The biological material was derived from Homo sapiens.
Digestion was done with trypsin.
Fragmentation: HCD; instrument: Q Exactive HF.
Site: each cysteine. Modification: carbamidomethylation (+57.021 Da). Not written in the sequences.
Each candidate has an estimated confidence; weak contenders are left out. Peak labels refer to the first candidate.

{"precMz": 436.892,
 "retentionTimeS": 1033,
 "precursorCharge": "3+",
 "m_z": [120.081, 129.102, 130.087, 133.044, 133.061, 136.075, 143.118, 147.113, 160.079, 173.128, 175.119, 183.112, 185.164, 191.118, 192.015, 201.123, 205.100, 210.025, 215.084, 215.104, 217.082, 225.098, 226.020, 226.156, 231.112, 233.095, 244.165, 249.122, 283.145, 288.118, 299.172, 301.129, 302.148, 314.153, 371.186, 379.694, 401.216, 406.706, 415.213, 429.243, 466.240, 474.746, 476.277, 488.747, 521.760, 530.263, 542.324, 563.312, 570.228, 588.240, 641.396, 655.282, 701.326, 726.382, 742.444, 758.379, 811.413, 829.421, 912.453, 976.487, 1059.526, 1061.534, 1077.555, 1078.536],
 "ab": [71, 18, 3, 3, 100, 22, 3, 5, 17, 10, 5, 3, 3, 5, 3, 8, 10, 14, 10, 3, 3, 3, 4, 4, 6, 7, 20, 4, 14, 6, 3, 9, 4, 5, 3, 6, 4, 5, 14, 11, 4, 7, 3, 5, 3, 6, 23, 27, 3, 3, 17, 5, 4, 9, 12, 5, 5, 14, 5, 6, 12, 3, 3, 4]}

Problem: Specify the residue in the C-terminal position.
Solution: Asparagine, symbol N.

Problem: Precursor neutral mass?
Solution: 1307.654 Da [(m/z − 1.00728) × 3].

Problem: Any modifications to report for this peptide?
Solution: Modifications to report: none.

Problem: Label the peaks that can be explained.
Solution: 133.061 -> y1, 758.379 -> b6, 379.694 -> b6^2, 829.421 -> b7, 415.213 -> b7^2, 976.487 -> b8, 488.747 -> b8^2, 215.104 -> y2-NH3, 811.413 -> b7-H2O, 1059.526 -> b9-H2O, 530.263 -> b9-H2O^2, 173.128 -> internal TV-CO, 183.112 -> internal TV-H2O, 201.123 -> internal TV, 217.082 -> internal SE, 225.098 -> internal HS, 231.112 -> internal FT-H2O, 249.122 -> internal FT, 288.118 -> internal SEA, 301.129 -> internal YH, 120.081 -> imm. F, 136.075 -> imm. Y

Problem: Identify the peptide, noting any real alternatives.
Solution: KLYHSEAFTVN [near certain, 98%]

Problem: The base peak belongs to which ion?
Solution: m/z 133.061, ion y1, the last residue (N), charge 1+.

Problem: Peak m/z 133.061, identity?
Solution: The ion observed at m/z 133.061 is y1. It represents the last residue (N), charge 1+.

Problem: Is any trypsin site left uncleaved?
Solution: Count: 1. Location: after K1.